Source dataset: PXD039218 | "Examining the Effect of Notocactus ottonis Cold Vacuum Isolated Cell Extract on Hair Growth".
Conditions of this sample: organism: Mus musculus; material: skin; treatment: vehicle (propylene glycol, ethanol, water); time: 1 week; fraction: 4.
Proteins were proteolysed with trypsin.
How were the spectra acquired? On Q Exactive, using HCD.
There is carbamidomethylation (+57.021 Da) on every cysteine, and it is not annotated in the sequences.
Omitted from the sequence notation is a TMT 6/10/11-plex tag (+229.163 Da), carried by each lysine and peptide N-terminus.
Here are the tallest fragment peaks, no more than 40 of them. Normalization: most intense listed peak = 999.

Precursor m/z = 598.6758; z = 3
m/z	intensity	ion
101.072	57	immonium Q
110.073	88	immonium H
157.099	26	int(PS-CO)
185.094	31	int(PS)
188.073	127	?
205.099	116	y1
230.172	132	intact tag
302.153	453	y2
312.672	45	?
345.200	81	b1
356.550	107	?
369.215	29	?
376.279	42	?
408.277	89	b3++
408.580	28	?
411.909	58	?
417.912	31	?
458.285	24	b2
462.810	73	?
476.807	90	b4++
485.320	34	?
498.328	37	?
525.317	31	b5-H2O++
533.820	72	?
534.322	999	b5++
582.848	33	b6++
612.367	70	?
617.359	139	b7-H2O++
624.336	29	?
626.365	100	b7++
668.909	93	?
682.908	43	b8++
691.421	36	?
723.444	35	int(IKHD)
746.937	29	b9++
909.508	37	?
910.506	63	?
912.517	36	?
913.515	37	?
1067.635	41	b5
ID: DIKHDPSLQPW
How sure: very strong
Modified residues: only the fixed ones; Formula: C77[13C]8H130N18[15N]2O22; Monoisotopic mass: 1792.9878 Da; Precursor error: +9.9 ppm; Intensity explained: 71%; Bonds covered: 10 of 10; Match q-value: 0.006; Cleavage: one end was not made by the enzyme; Order not shown by the fragments: none